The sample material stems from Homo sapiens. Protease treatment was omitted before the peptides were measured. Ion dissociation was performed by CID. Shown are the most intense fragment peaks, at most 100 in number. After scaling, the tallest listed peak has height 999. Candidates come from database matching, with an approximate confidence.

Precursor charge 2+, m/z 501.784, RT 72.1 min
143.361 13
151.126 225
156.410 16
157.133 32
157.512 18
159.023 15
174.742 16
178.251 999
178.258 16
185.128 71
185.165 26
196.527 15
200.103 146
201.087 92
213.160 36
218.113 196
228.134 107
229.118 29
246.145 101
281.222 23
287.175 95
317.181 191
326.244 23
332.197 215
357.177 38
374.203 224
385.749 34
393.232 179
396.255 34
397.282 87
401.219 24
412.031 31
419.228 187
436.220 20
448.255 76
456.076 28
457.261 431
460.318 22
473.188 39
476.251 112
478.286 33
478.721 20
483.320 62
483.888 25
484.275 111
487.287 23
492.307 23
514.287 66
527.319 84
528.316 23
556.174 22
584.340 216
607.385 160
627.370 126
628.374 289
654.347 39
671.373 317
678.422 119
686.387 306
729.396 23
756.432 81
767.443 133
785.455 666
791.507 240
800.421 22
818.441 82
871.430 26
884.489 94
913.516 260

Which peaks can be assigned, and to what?
218.113,y2
317.181,y3
527.319,y5
584.340,y6
671.373,y7
818.441,y8
185.128,b2
332.197,b3
419.228,b4
476.251,b5
686.387,b7
785.455,b8
913.516,b9
200.103,y2-H2O
201.087,y2-NH3
654.347,y7-NH3
401.219,b4-H2O
767.443,b8-H2O
157.133,a2
448.255,a5
185.165,int. LV-CO
213.160,int. LV
228.134,int. VQ

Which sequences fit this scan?
ALFSGPLVQA (99%)
Probable co-eluting peptide: ALSELLQQV [z=2] - y2 246.145, y3 374.203, y4 487.287, b5 514.287, b6 627.370